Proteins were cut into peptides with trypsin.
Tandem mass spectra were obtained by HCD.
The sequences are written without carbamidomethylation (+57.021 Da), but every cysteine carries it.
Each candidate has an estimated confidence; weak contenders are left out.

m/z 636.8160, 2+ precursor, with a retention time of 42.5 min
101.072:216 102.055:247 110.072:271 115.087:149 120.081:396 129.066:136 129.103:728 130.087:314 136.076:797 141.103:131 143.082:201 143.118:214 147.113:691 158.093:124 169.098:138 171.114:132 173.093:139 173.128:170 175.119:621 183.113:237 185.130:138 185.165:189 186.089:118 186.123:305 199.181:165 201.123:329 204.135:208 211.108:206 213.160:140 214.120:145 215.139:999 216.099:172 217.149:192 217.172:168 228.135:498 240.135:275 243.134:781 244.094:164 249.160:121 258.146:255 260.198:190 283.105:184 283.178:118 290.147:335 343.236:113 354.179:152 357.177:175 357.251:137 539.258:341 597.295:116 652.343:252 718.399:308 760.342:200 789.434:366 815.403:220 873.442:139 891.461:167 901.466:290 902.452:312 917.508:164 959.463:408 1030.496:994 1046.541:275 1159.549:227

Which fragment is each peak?
y1 +R at 175.119; y4 +YNS at 539.258; y5 +I at 652.343; y6 +Y at 815.403; y7 +S at 902.452; y8 +G at 959.463; y9 +A at 1030.496; y10 +E at 1159.549; b2 +IE at 243.134; y1-NH3 at 158.093; a2 at 215.139; internal AGS at 216.099; E immonium at 102.055; Y immonium at 136.076

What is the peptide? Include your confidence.
* IEAGSYIYNSR (confidence 99%)